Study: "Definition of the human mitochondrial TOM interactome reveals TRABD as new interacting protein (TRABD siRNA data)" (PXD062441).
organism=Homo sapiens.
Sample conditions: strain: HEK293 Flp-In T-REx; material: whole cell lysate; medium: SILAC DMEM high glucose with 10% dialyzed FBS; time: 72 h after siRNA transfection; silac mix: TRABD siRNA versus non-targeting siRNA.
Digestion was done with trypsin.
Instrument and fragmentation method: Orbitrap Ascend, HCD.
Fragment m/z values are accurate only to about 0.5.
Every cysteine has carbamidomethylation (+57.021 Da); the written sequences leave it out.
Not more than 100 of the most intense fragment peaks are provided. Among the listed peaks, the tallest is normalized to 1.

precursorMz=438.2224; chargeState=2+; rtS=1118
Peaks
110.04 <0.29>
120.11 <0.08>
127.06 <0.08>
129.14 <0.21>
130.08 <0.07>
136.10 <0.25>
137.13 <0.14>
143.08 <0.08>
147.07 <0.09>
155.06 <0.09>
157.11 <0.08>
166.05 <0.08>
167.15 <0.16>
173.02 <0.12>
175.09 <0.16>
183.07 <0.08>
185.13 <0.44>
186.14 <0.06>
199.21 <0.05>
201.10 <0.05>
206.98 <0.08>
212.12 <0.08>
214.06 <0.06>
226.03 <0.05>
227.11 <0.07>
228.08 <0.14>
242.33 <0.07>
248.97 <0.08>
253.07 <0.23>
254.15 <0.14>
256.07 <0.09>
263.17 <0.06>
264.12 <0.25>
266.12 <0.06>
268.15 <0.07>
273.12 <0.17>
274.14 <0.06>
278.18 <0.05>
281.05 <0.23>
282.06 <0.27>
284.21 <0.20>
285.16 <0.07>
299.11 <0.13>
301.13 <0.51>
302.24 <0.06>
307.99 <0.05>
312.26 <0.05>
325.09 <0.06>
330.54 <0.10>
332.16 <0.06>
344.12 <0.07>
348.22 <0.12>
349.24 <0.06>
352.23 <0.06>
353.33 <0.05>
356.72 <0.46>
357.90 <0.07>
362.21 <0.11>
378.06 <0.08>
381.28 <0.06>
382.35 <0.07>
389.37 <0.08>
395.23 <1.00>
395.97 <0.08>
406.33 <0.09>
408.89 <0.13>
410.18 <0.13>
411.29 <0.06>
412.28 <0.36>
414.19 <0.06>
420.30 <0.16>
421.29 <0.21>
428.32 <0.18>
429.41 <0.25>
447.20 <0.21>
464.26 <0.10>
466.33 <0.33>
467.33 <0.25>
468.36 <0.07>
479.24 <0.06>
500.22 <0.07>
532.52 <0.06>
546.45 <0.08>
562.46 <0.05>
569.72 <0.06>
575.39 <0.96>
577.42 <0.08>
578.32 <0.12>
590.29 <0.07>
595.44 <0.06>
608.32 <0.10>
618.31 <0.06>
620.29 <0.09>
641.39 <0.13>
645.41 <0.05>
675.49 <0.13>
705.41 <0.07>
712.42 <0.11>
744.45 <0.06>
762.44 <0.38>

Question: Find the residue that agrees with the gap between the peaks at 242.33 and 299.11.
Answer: The distance between the peaks is 56.78, which fits the residue mass of glycine (G), 57.02.

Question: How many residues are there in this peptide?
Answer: It has 7 residues.

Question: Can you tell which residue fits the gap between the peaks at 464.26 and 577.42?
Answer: For a gap of 113.16, the match is leucine or isoleucine (L/I), with residue mass 113.08.

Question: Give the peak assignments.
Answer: immonium H (110.04); y1-H2O (167.15); y1 (185.13); y2 (242.33); a2 (273.12); y3 (299.11); b2 (301.13); y6^2+ (356.72); y4 (412.28); precursor-H2O^2+ (429.41); b3 (464.26); y5 (575.39); b4 (577.42); y6 (712.42)

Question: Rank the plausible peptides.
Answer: YHYLGGR[Label:13C(6)15N(4)] 99%

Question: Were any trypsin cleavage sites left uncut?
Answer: None were missed.

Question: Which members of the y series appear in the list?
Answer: y1, y2, y3, y4, y5 and y6.

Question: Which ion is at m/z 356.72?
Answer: m/z 356.72 is y6^2+: the last 6 residues (HYLGGR), charge 2+.